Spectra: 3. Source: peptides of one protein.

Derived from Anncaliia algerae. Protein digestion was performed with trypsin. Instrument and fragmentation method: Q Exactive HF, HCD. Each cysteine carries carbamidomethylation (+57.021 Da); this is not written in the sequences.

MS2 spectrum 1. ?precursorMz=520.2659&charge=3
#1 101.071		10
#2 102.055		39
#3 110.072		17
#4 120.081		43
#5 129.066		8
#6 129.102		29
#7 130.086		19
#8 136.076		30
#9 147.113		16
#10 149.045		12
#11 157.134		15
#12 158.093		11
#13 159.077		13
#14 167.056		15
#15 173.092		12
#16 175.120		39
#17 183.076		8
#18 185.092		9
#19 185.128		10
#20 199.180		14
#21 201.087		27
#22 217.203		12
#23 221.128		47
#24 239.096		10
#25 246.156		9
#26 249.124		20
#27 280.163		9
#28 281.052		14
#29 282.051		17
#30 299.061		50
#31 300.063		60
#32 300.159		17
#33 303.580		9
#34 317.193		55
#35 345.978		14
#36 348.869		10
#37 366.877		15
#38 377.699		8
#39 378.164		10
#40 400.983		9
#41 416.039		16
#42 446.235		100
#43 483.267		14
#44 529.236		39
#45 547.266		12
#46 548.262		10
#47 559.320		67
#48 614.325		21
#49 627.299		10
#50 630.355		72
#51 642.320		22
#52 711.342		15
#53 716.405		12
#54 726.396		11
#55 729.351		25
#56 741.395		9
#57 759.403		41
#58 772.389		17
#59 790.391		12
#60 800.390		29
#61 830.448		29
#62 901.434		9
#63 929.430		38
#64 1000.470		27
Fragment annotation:
y1 +R	175.120
y2 +A	246.156
y3 +A	317.193
y4 +E	446.235
y5 +L	559.320
y5++	280.163
y6 +A	630.355
y7 +E	759.403
b4	529.236
b5 +L	642.320
b6 +S	729.351
b7 +A	800.390
b8 +E	929.430
b9 +A	1000.470
y1-NH3	158.093
y7-H2O	741.395
b6-H2O	711.342
a1	102.055
a5	614.325
a7	772.389
a8	901.434
int(AL-CO)	157.134
int(SA)	159.077
int(AE-CO)	173.092
int(AE-H2O)	183.076
int(AL)	185.128
int(AE)	201.087
ID: ERENLSAEALEAAR 99%

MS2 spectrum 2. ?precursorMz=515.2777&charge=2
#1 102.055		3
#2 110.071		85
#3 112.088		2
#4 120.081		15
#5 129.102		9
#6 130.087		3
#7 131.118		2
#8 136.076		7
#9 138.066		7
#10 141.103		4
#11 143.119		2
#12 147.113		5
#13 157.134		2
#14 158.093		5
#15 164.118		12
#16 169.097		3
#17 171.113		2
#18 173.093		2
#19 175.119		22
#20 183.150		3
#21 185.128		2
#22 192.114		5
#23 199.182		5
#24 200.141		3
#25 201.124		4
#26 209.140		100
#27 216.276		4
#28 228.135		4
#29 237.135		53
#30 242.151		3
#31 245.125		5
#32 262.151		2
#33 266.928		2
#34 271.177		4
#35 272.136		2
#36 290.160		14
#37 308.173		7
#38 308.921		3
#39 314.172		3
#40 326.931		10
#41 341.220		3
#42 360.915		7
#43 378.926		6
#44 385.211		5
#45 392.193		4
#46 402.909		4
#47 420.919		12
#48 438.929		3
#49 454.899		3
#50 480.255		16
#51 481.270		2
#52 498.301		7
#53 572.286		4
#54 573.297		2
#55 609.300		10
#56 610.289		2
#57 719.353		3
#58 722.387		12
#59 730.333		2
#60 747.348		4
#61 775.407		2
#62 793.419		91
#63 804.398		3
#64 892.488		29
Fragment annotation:
y1 +R	175.119
y2 +S	262.151
y4 +AF	480.255
y5 +E	609.300
y6 +I	722.387
y7 +A	793.419
y8 +V	892.488
b2 +HV	237.135
b3 +A	308.173
y1-NH3	158.093
y2-NH3	245.125
y3-NH3	392.193
y7-H2O	775.407
b3-H2O	290.160
a2	209.140
int(VA-CO)	143.119
int(AI-CO)	157.134
int(VA)	171.113
int(AI)	185.128
int(AIE)	314.172
int(AIEA)	385.211
immonium E	102.055
immonium H	110.071
immonium R-NH3	112.088
immonium F	120.081
ID: HVAIEAFSR 99%

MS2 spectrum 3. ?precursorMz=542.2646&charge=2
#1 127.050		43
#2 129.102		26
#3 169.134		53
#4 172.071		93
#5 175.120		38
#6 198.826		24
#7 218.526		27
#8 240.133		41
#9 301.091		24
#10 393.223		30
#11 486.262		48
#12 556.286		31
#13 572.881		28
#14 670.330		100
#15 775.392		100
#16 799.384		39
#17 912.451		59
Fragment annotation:
y1 +R	175.120
y3 +FA	393.223
y4 +Y	556.286
y5 +N	670.330
y6 +E	799.384
y7 +L	912.451
b2 +GN	172.071
ID: GNLENYFAR 99%

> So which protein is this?
Ribosomal protein L10.e (H312_01170, A0A059F2J4).

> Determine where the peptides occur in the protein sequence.
ERENLSAEALEAAR (56-69), HVAIEAFSR (146-154), GNLENYFAR (204-212).

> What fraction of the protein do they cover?
Sequence coverage is 15% (32 of 217 residues).